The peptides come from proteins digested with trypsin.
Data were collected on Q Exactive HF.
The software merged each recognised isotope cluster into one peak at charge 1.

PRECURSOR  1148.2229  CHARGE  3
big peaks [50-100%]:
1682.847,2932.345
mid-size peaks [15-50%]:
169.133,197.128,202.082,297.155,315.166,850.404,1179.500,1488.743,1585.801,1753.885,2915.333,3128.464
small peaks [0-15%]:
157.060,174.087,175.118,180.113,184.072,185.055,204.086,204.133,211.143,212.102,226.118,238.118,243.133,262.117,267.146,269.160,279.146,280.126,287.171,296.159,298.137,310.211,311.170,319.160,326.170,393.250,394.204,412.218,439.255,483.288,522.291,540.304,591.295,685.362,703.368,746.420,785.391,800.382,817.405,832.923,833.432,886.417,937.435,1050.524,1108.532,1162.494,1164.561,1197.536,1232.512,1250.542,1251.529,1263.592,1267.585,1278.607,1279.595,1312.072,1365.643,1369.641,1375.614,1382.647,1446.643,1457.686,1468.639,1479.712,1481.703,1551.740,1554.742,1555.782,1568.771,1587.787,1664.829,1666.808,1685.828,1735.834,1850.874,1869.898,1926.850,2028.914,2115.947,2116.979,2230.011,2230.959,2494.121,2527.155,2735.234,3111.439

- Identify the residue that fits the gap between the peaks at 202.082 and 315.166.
  The gap is 113.084, which matches leucine or isoleucine (L/I), residue mass 113.084.

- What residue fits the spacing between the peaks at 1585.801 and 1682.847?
  A gap of 97.046 fits proline (P), residue mass 97.053.

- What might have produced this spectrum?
  NSLPVPVLETYNSC(+57.02)DAPPPLNNLSPYRDDGK
Estimated confidence: 0.99
Alternative assignments: nothing close

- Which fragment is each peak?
  y15 (1682.85), y26 (2932.35), y16 (1753.89), b3 (315.17), y28 (3128.46), y14 (1585.80), int(PV-CO) (169.13), y7 (850.40), b2 (202.08), b3-H2O (297.16), int(PV) (197.13), y26-NH3 (2915.33), y13 (1488.74), y8 (937.44), b3-NH3 (298.14), y22 (2494.12), int(PVLE) (439.26), int(LPV) (310.21), a2 (174.09), y20 (2230.01), y10 (1164.56), y9 (1050.52), y28-NH3 (3111.44), int(PVPV) (393.25), int(PVLET) (540.30), int(PVLETY) (703.37), y2 (204.13), y15-H2O²⁺ iso1 (833.43), y11 (1278.61), b2-NH3 (185.06), b2-H2O (184.07), b4 (412.22), a3 (287.17), int(LP) (211.14), y26-H2O²⁺ (1457.69), y14-NH3 (1568.77), y15-H2O²⁺ (832.92), y3 (319.16), b4-H2O (394.20), int(LE) (243.13)